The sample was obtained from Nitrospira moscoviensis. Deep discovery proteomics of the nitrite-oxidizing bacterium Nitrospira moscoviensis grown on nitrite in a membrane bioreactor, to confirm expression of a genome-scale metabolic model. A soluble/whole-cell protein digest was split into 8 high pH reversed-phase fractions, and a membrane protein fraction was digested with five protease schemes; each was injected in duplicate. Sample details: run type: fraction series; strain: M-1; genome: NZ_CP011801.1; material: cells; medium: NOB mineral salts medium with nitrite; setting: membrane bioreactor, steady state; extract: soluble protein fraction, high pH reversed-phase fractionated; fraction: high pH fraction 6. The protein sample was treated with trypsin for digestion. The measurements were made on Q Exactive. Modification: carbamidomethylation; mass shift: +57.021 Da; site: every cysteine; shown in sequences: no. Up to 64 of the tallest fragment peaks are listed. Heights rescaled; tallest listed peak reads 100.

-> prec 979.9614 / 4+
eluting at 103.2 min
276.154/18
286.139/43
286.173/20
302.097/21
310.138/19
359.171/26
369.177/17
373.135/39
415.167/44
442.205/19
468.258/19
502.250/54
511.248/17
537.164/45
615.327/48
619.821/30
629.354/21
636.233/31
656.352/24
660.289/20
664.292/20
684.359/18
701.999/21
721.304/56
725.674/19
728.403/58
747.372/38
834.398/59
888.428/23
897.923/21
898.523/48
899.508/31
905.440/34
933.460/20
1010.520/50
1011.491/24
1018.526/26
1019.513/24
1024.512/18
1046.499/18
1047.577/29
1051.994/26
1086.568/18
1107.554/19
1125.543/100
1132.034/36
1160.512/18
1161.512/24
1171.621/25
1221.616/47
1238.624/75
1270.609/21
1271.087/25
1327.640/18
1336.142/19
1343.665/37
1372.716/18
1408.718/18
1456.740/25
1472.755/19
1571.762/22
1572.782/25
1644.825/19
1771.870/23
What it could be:
#1 LGDEAPNFTAETTEGTINFHEWLGN[Deamidated]SWGILFSHPK (85%)
Modified residues: deamidation on N25
Molecular formula: C179H254N44O56
Monoisotopic mass: 3915.8380 Da
Precursor error: -5.5 ppm
Share of listed intensity explained: 25%
Backbone bonds with an ion: 10 of 34
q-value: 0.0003
Protein's organism: Nitrospira moscoviensis
Observed mass: 3915.816 Da
Explained peaks:
- 468.26: y4
- 615.33: y5
- 728.40: y6
- 898.52: y8
- 1171.62: y10
- 1343.67: y12
- 1456.74: y13
- 1771.87: y15
- 1336.14: y23²⁺
- 286.14: b3
- 1019.51: y17-H2O²⁺
- 1327.64: y23-NH3²⁺
- 302.10: int GDE
- 359.17: int PNF
- 373.14: int GDEA